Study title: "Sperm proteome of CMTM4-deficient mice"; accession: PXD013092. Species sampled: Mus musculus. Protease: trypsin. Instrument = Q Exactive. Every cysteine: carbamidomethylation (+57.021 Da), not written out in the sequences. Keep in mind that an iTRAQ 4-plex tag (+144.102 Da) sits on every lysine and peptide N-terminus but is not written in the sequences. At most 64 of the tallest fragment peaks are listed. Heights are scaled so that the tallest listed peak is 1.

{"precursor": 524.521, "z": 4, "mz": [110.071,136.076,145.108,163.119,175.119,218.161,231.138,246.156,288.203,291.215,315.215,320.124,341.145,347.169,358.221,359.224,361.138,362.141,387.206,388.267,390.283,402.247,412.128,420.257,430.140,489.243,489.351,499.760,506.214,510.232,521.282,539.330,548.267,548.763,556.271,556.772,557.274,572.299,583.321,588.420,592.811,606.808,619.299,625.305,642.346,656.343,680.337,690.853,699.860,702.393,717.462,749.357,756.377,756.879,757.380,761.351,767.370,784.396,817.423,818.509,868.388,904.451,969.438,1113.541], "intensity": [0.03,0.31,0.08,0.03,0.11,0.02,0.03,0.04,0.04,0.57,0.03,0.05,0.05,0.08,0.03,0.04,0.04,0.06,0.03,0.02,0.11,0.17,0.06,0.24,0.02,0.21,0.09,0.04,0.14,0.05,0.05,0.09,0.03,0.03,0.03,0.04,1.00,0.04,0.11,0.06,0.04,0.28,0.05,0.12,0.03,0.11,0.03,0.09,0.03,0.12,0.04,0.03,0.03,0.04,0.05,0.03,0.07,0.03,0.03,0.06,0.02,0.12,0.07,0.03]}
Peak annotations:
mz,ion
291.215,y1 +K
420.257,y2 +E
583.321,y3 +Y
784.396,y5 +SN
246.156,b1 +T
489.243,b3 +QD
387.206,b5^2+ +QR
499.760,b7^2+ +PQ
1113.541,b8 +D
557.274,b8^2+
606.808,b9^2+ +V
656.343,b10^2+ +V
699.860,b11^2+ +S
756.879,b12^2+ +N
402.247,y2-18
680.337,y4-17
767.370,y5-17
756.377,b5-17
548.267,b8-18^2+
548.763,b8-17^2+
690.853,b11-18^2+
218.161,a1
341.145,internal PQD
136.076,immonium Y
145.108,cleaved tag
757.380,b12^2+ 13C
Sequence: TQDQRPQDVVSNYEK - 0.99
Matched intensity: 64% | Cleavages seen: 11 of 14 | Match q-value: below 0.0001